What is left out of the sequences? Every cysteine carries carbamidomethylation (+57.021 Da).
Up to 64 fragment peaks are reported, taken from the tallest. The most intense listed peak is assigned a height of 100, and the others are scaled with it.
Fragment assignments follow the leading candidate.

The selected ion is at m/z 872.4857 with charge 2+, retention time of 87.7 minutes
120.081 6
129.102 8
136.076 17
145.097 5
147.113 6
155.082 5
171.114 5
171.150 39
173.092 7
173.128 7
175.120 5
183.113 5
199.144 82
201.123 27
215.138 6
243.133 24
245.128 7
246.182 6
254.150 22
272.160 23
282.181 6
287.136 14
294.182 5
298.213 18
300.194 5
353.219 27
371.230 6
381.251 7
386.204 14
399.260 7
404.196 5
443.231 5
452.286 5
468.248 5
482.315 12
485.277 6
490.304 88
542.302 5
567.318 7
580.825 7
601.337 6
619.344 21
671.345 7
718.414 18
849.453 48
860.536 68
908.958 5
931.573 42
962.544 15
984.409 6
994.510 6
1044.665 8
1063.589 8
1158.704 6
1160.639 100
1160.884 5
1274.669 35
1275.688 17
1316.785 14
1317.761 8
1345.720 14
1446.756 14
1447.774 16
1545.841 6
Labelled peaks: 1160.639 y10, 490.304 y4, 199.144 b2, 849.453 y7, 171.150 a2, 1274.669 y11, 201.123 VT internal, 272.160 VTA internal, 254.150 VTA-18 internal, 619.344 y5, 718.414 y6, 298.213 b3, 962.544 y8, 1446.756 y13, 1345.720 y12, 287.136 TAN internal, 386.204 VTAN internal, 1063.589 y9, 129.102 y1-18, 245.128 PF internal, 580.825 y10^2, 173.092 TA internal, 381.251 b4-18, 399.260 b4, 567.318 b6-17, 671.345 PTIMVE internal, 173.128 VT-28 internal, 120.081 imm F, 1545.841 y14, 282.181 VVT-18 internal, 371.230 VVTA internal, 246.182 y2, 601.337 y5-18, 147.113 y1, 215.138 TI internal, 542.302 PTIMV internal, 300.194 VVT internal, 155.082 TA-18 internal, 183.113 VT-18 internal, 452.286 b5-18, 145.097 TA-28 internal, 443.231 PTIM internal
Hits:
* VVVTANPTIMVEPFVK (0.99)
Formula: C81H134N18O22S
Mass error: -4.1 ppm
Intensity explained: 71%
Cleavages seen: 13 of 15
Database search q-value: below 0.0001
Taxon: Solanum lycopersicum
Neutral mass: 1742.957 Da
Order not shown by the fragments: P13-F14

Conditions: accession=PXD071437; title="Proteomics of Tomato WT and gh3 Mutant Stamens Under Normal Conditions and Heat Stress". The sample under study is from Solanum lycopersicum. Proteomes of tomato Micro-Tom wild type and gh3 mutant stamens are compared. Stamens from 10 mm buds were sampled under normal conditions and after 5 days of heat stress. The design tests genotype and heat effects. Sample details: strain: Micro-Tom; material: stamens from 10 mm floral buds. The digest was prepared with trypsin. The data come from Q Exactive.